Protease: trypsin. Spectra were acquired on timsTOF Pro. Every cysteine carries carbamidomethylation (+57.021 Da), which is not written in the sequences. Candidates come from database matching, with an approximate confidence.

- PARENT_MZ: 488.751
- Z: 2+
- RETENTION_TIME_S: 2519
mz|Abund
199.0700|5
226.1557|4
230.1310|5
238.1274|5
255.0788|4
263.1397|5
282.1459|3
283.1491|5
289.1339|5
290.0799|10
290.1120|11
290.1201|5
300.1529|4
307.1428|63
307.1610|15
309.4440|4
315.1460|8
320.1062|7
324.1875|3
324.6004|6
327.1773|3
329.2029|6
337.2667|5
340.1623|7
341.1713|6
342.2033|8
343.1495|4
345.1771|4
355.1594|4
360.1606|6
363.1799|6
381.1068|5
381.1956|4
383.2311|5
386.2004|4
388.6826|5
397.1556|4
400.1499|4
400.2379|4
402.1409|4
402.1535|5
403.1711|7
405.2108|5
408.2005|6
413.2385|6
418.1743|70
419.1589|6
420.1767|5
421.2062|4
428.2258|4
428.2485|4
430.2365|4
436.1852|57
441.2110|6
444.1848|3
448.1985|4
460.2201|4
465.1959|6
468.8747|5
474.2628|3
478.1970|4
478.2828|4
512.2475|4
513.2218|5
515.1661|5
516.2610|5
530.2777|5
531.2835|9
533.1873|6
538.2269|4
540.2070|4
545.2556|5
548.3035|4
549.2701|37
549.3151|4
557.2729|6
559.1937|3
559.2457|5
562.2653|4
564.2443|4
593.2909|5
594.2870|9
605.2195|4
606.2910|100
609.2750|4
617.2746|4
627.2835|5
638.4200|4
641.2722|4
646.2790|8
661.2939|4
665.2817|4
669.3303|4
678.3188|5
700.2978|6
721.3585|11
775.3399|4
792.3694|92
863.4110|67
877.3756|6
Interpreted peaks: 282.1459 [GIE-H2O internal]; 289.1339 [y2-H2O]; 290.0799 [EC internal]; 290.1201 [y2-NH3]; 300.1529 [GIE internal]; 307.1428 [y2]; 315.1460 [AWG internal]; 418.1743 [y3-H2O]; 419.1589 [y3-NH3]; 428.2258 [b4]; 436.1852 [y3]; 549.2701 [y4]; 606.2910 [y5]; 775.3399 [y6-NH3]; 792.3694 [y6]; 863.4110 [y7]
Possible sequences: {"IAWGIECK": "99%"}
PTMs: only the fixed ones | Molecular formula: C44H69N11O12S | Calculated mass: 975.4848 Da | Matched intensity: 56% | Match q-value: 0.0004 | Precursor neutral mass: 975.487 Da | Stretches of unproven order: C7-K8